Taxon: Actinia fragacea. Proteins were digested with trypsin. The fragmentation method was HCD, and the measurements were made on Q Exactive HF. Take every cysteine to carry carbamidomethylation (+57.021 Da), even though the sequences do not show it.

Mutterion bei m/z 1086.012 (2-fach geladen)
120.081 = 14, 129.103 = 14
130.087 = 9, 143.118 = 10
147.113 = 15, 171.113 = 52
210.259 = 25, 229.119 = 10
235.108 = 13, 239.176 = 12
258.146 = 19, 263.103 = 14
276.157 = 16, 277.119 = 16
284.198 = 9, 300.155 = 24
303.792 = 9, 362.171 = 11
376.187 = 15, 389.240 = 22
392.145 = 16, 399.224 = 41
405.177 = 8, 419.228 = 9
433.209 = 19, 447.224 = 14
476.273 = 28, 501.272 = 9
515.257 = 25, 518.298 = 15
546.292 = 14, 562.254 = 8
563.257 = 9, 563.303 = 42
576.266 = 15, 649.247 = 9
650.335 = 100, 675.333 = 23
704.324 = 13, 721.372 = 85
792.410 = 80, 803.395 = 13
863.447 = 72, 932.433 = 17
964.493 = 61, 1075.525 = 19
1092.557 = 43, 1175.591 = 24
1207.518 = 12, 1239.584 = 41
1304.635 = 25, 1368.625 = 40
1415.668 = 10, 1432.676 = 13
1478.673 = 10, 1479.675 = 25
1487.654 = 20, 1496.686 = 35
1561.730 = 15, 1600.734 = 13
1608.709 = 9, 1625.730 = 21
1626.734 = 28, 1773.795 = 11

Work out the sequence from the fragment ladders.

Precursor: m/z 1086.012; charge: 2+; neutral mass: 2170.009 Da.

y series read C-terminus first; origin at water plus a proton (19.018):
y1 147.113: +128.095 = K
y2 276.157: +129.044 = E
y3 389.240: +113.083 = L/I
y4 476.273: +87.033 = S
y5 563.303: +87.030 = S
y6 650.335: +87.032 = S
y7 721.372: +71.037 = A
y8 792.410: +71.038 = A
y9 863.447: +71.037 = A
y10 964.493: +101.046 = T
y11 1092.557: +128.064 = Q
y12 1239.584: +147.027 = M(+15.99)
y13 1368.625: +129.041 = E
y14 1496.686: +128.061 = Q
y15 1625.730: +129.044 = E
Delta mass, final y ion to intact peptide (MH+): 545.29 = unidentified residues

b series, reading in from the N-terminus, initial value a proton (1.007):
b2 171.113: +170.106 = a gap (could be A + V, or G + L/I, in either order)
b3 284.198: +113.085 = L/I
b4 399.224: +115.026 = D
b5 546.292: +147.068 = F
b6 675.333: +129.041 = E
b7 803.395: +128.062 = Q
b8 932.433: +129.038 = E
b10 1207.518: +275.085 = a gap (could be M(+15.99) + Q, in either order)
b? 1608.709: +401.191 = unidentified residues

Partial sequence: (170.106 Da)LDFEQEM(ox)QTAAASSSLEK. Mass does not tell L from I, so L stands for either.

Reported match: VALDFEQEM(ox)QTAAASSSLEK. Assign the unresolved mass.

170.106 Da is VA, whose residues add up to 170.106.
Peptide mass: 2170.010 Da (calculated).

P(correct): 99%
Fragment matches:
147.113 → y1
276.157 → y2
389.240 → y3
476.273 → y4
563.303 → y5
650.335 → y6
721.372 → y7
792.410 → y8
863.447 → y9
964.493 → y10
1092.557 → y11
1239.584 → y12
1368.625 → y13
1496.686 → y14
1625.730 → y15
171.113 → b2
284.198 → b3
399.224 → b4
546.292 → b5
675.333 → b6
803.395 → b7
932.433 → b8
1207.518 → b10
1608.709 → b15
129.103 → y1-H2O
130.087 → y1-NH3
258.146 → y2-H2O
1075.525 → y11-NH3
1175.591 → y12-CH4SO
1304.635 → y13-CH4SO
1478.673 → y14-H2O
1479.675 → y14-NH3
1561.730 → y15-CH4SO
143.118 → a2
518.298 → a5
229.119 → int(LD)
235.108 → int(DF-CO)
263.103 → int(DF)
277.119 → int(FE)
300.155 → int(ALD)
376.187 → int(LDF)
392.145 → int(DFE)
405.177 → int(FEQ)
447.224 → int(ALDF)
120.081 → F immonium
1626.734 → y15 isotope